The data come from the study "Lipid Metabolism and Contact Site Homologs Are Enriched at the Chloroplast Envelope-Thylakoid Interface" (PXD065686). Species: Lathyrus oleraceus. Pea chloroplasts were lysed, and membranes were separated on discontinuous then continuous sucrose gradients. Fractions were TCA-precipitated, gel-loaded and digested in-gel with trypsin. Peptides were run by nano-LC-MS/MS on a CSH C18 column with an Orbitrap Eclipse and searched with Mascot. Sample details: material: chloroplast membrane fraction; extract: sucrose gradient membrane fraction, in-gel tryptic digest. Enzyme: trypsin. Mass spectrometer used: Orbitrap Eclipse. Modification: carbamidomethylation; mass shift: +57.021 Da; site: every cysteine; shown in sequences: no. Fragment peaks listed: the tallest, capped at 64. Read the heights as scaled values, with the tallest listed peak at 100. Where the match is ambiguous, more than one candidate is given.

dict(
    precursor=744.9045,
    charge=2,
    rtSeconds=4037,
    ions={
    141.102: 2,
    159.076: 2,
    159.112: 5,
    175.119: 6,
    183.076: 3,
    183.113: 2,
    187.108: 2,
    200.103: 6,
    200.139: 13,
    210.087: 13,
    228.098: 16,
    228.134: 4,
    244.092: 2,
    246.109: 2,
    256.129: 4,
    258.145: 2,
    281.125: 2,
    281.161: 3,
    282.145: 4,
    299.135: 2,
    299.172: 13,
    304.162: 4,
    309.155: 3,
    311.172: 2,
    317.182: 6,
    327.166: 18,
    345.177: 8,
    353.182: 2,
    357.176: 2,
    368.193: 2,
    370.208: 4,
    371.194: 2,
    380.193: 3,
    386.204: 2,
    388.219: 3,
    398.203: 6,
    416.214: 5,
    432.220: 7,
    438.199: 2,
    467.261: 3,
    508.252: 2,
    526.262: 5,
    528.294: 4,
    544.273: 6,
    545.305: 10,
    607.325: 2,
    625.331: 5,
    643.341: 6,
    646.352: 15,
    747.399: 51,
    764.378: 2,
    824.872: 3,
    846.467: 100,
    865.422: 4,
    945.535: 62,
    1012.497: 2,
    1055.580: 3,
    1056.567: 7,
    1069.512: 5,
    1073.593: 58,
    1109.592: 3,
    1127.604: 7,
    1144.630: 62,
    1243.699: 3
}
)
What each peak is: 175.12: y1 +R, 304.16: y2 +E, 432.22: y3 +Q, 545.31: y4 +L, 646.35: y5 +T, 747.40: y6 +T, 846.47: y7 +V, 945.54: y8 +V, 1073.59: y9 +Q, 1144.63: y10 +A, 1243.70: y11 +V, 159.08: b2 +AS, 246.11: b3 +S, 345.18: b4 +V, 416.21: b5 +A, 544.27: b6 +Q, 643.34: b7 +V, 1055.58: y9-H2O, 1056.57: y9-NH3, 528.29: y9-H2O++, 1127.60: y10-NH3, 228.10: b3-H2O, 327.17: b4-H2O, 398.20: b5-H2O, 526.26: b6-H2O, 625.33: b7-H2O, 317.18: a4, 388.22: a5, 159.11: internal SV-CO, 187.11: internal SV, 200.10: internal AQ, 200.14: internal QV-CO, 228.13: internal QV, 258.15: internal SVA, 299.17: internal VAQ, 353.18: internal LQE-H2O, 371.19: internal LQE, 386.20: internal SVAQ
Best hit: ASSVAQVVTTLQER
ID confidence: confident, 99%
Mods: none
Formula: C62H109N19O23
Mass error: +0.1 ppm
Explained intensity: 87%
Cleavages seen: 12 of 13
Neutral mass: 1487.794 Da